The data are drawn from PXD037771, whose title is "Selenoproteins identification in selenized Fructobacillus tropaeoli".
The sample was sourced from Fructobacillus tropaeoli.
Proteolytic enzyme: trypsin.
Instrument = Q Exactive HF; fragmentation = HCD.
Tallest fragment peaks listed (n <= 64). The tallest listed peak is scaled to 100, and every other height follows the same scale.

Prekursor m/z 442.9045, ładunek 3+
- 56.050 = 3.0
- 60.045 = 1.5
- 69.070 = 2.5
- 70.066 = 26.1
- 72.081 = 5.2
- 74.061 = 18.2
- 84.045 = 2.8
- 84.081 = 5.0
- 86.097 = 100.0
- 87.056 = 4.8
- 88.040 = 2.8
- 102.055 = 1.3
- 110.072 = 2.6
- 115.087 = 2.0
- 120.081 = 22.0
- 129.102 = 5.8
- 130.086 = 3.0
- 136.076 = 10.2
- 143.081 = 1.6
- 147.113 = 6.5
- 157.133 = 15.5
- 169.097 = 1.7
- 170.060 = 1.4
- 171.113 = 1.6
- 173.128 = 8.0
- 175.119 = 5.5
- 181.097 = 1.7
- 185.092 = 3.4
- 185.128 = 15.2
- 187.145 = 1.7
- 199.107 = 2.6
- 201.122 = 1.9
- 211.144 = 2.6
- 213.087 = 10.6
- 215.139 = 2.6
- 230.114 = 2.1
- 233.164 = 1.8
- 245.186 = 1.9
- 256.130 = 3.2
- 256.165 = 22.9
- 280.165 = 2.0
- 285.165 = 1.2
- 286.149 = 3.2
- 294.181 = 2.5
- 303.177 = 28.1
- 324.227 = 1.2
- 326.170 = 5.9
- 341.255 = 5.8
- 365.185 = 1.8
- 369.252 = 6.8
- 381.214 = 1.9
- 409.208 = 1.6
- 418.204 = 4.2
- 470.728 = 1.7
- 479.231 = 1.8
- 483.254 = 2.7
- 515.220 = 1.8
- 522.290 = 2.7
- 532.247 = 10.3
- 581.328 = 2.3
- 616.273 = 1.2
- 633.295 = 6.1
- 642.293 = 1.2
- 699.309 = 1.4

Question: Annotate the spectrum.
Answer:
* 175.119 = y1 +R
* 303.177 = y2 +Q
* 418.204 = y3 +D
* 532.247 = y4 +N
* 633.295 = y5 +T
* 185.128 = b2 +IA
* 256.165 = b3 +A
* 369.252 = b4 +L
* 581.328 = b6 +PD
* 285.165 = y2-H2O
* 286.149 = y2-NH3
* 515.220 = y4-NH3
* 616.273 = y5-NH3
* 470.728 = y8-H2O^2+
* 157.133 = a2
* 341.255 = a4
* 115.087 = internal AA-CO
* 143.081 = internal AA
* 185.092 = internal PD-CO
* 187.145 = internal LT-CO
* 211.144 = internal LP
* 213.087 = internal PD
* 215.139 = internal LT
* 326.170 = internal LPD
* 70.066 = imm. P
* 74.061 = imm. T
* 84.045 = imm. Q-NH3
* 86.097 = imm. L/I
* 87.056 = imm. N
* 88.040 = imm. D

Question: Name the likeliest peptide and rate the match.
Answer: {"IAALPDLTNDQR": "99%"}